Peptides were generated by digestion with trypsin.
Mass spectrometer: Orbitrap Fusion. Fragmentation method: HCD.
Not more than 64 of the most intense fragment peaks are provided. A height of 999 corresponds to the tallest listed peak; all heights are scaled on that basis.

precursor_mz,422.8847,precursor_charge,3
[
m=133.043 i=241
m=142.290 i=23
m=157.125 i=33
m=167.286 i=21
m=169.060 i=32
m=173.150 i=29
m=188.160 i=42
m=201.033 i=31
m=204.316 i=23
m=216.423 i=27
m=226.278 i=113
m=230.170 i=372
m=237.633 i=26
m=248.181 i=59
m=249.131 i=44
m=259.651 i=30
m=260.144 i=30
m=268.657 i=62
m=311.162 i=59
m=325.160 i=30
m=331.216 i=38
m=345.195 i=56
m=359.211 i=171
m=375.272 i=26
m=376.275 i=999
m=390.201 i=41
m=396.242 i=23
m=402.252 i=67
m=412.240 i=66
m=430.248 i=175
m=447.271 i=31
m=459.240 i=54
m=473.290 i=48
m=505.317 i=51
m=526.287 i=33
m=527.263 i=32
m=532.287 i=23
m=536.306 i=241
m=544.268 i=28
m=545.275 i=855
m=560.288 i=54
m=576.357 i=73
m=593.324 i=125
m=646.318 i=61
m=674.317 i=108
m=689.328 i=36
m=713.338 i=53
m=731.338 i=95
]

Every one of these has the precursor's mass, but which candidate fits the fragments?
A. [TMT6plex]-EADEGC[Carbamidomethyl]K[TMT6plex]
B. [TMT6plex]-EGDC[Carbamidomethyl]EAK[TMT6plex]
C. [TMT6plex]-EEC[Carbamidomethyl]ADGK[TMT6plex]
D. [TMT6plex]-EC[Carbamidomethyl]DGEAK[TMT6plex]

A
Matched b and y ion counts: 9 for A, 3 for B, 3 for C and 3 for D.

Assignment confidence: secure
Assigned peaks:
133.043  imm(C(cam))
230.170  whole tag
260.144  y2-NH3 2+
268.657  y2 2+
331.216  a1
359.211  b1
376.275  y1
402.252  a2
412.240  b2-H2O
430.248  b2
527.263  b3-H2O
536.306  y2
545.275  b3
593.324  y3
646.318  a4
674.317  b4
731.338  b5